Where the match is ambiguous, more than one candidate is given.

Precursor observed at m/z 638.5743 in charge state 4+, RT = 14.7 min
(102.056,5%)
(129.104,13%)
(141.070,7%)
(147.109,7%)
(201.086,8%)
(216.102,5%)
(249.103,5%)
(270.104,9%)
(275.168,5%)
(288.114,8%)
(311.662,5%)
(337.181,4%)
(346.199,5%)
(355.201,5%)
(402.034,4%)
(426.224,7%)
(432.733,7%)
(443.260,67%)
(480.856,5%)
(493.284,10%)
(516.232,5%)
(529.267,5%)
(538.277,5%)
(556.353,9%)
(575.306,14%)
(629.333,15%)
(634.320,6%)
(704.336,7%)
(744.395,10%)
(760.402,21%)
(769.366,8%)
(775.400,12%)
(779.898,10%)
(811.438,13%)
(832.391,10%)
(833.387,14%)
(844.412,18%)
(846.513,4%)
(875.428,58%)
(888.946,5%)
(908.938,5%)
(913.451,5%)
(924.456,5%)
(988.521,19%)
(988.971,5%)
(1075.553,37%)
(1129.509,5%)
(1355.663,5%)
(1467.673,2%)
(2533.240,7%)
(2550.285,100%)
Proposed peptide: KVQHELEEAQERADIAESQVNK
Posterior probability: 0.90
Molecular formula: C106H175N33O40 | Intensity explained: 18% | Observed mass: 2550.268 Da | Order not fixed by the main ion series: K1-H4, E5-L6, A9-D14, S18-K22
Labelled peaks: y5 at 575.306, y7 at 775.400, y14²⁺ at 779.898, y15²⁺ at 844.412, y16²⁺ at 908.938, b4 at 493.284, b7²⁺ at 432.733, b14²⁺ at 832.391, b15²⁺ at 888.946, b16²⁺ at 924.456, b17²⁺ at 988.971, y10-NH3²⁺ at 529.267, p-NH3⁴⁺ at 634.320, imm. E at 102.056

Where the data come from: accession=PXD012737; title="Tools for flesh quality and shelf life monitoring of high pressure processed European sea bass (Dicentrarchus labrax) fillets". In terms of species, the sample is from Dicentrarchus labrax. Sample details: run type: pooled QC. The protease here was trypsin. The spectra were recorded on TripleTOF 5600.